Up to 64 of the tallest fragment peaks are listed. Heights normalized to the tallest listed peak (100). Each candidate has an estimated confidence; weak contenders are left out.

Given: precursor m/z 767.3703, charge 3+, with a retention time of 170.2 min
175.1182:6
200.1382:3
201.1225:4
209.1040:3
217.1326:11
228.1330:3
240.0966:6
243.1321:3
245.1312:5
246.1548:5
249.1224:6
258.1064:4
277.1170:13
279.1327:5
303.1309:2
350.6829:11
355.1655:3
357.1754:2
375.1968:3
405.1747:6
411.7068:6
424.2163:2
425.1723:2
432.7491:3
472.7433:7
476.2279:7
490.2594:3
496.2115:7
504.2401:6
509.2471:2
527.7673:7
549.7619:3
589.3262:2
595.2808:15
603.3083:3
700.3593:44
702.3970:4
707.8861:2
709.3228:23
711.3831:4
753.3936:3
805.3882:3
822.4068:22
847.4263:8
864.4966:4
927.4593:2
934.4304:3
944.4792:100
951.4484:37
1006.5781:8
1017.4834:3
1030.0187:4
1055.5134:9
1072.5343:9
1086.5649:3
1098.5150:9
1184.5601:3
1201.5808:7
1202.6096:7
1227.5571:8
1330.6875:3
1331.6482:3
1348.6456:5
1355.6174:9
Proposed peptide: AHSEAVNIEFEQPFPVEEAR isolated at M+1
Match confidence: fairly high, 90%
Runners-up: -
PTMs: none; Molecular formula: C102H151N27O34; Calculated monoisotopic mass: 2298.0917 Da; Intensity explained: 84%; Measured neutral mass: 2299.089 Da (M+1 peak); Order not fixed by the main ion series: A1-H2, S3-E4
Assignments:
175.1182 → y1
200.1382 → internal NI-28
209.1040 → b2
228.1330 → internal NI
240.0966 → internal EQ-18
243.1321 → internal IE
246.1548 → y2
249.1224 → internal EF-28
258.1064 → internal EQ
277.1170 → internal EF
350.6829 → y6^2+
355.1655 → b7^2+
357.1754 → internal NIE
375.1968 → y3
405.1747 → internal FEQ
411.7068 → b8^2+
424.2163 → y7^2+
425.1723 → b4
472.7433 → y8^2+
476.2279 → b9^2+
496.2115 → b5
504.2401 → y4
527.7673 → y9-18^2+
549.7619 → b10^2+
595.2808 → b6
603.3083 → y5
700.3593 → y6
709.3228 → b7
822.4068 → b8
847.4263 → y7
927.4593 → y8-17
934.4304 → b9-17
944.4792 → y8
951.4484 → b9
1055.5134 → y9-17
1072.5343 → y9
1098.5150 → b10
1184.5601 → y10-17
1201.5808 → y10
1227.5571 → b11
1348.6456 → y11
1355.6174 → b12

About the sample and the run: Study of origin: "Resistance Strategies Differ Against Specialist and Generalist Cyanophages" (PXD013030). Sample conditions: organism: Synechococcus; treatment: cyanophage infection. Proteolysis: trypsin. These are HCD spectra acquired on Q Exactive.